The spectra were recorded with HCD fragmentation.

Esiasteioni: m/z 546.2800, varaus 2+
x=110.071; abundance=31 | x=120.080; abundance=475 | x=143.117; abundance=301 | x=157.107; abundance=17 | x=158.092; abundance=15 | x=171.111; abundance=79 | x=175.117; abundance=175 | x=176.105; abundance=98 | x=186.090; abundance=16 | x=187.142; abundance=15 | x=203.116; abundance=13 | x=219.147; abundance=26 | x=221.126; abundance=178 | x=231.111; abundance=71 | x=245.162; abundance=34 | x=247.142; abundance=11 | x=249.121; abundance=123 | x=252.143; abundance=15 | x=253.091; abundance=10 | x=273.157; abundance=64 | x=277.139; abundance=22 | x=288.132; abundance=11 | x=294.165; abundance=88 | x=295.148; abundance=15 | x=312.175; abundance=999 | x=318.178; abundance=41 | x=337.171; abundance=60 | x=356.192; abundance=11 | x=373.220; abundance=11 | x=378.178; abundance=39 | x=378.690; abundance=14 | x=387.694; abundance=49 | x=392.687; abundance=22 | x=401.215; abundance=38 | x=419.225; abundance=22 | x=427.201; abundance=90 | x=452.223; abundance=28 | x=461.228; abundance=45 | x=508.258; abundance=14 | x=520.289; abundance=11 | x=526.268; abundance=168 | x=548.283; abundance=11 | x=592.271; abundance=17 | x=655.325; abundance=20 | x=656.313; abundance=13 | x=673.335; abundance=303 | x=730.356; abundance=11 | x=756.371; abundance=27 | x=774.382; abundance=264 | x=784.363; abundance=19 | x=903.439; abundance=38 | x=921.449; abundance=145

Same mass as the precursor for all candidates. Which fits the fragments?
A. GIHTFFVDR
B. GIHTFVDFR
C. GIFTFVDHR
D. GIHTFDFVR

Answer: C (GIFTFVDHR).

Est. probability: 99%
Peaks accounted for: y1 (175.117) | y2 (312.175) | y3 (427.201) | y4 (526.268) | y5 (673.335) | y5++ (337.171) | y6 (774.382) | y6++ (387.694) | y7 (921.449) | y7++ (461.228) | b2 (171.111) | b3 (318.178) | b4 (419.225) | y1-H2O (157.107) | y1-NH3 (158.092) | y2-H2O (294.165) | y2-NH3 (295.148) | y4-H2O (508.258) | y5-H2O (655.325) | y5-NH3 (656.313) | y6-H2O (756.371) | y6-H2O++ (378.690) | y7-H2O (903.439) | y7-H2O++ (452.223) | b4-H2O (401.215) | b5-H2O (548.283) | a2 (143.117) | int(FV-CO) (219.147) | int(FT-CO) (221.126) | int(FT-H2O) (231.111) | int(FV) (247.142) | int(FT) (249.121) | int(DH) (253.091) | H immonium (110.071) | F immonium (120.080)